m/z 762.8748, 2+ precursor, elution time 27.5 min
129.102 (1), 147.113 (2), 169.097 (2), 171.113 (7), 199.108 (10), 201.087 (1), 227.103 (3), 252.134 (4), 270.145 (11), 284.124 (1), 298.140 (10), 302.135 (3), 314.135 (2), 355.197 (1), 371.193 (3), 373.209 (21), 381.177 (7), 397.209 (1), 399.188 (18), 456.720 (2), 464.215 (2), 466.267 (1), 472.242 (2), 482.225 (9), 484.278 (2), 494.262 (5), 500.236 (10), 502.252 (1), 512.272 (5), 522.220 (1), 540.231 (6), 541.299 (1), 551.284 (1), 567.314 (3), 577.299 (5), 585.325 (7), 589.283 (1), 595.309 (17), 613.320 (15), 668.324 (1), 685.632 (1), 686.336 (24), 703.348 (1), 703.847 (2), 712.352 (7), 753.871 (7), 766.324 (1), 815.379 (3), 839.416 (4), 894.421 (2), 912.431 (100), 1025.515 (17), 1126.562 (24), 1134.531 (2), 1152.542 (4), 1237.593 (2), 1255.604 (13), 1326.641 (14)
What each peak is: y1 (147.11) | y3 (373.21) | y4 (502.25) | y5 (589.28) | y6 (686.34) | y7 (815.38) | y8 (912.43) | y8 2+ (456.72) | y9 (1025.52) | y10 (1126.56) | y11 (1255.60) | y12 (1326.64) | y13 2+ (712.35) | b2 (199.11) | b3 (270.15) | b4 (399.19) | b5 (500.24) | b6 (613.32) | b8 (839.42) | b11 (1152.54) | y1-H2O (129.10) | y3-H2O (355.20) | y6-H2O (668.32) | y8-H2O (894.42) | y11-H2O (1237.59) | y13-H2O 2+ (703.35) | b3-H2O (252.13) | b4-H2O (381.18) | b5-H2O (482.23) | b6-H2O (595.31) | b11-H2O (1134.53) | a2 (171.11) | a4 (371.19) | a5 (472.24) | a6 (585.33) | precursor-H2O 2+ (753.87) | internal PA (169.10) | internal AE (201.09) | internal PE (227.10) | internal AET-H2O (284.12) | internal PAE (298.14) | internal AET (302.14) | internal EPS (314.14) | internal PAETL (512.27) | internal PEPSE (540.23) | y13-H2O 2+ 13C (703.85)
Rank 1: TPAETLPEPSEPEK (0.99)
Modifications: none
Theoretical neutral mass: 1523.7355 Da
Mass error: -0.3 ppm
Backbone bonds with an ion: 12 of 13
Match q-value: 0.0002
Source protein: Uncharacterized protein (LOC112281545, A9TQB2)
Position in protein: 178-191
Protein's organism: Physcomitrium patens
Observed mass: 1523.735 Da
Order not fixed by the main ion series: P12-E13

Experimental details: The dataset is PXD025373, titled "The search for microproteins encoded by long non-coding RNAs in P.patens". In terms of species, the sample is from Physcomitrium patens. Experimental condition: material: gametophore; extract: endogenous peptides. Digestion: none; peptides measured without protease treatment. Instrument: Q Exactive HF, HCD.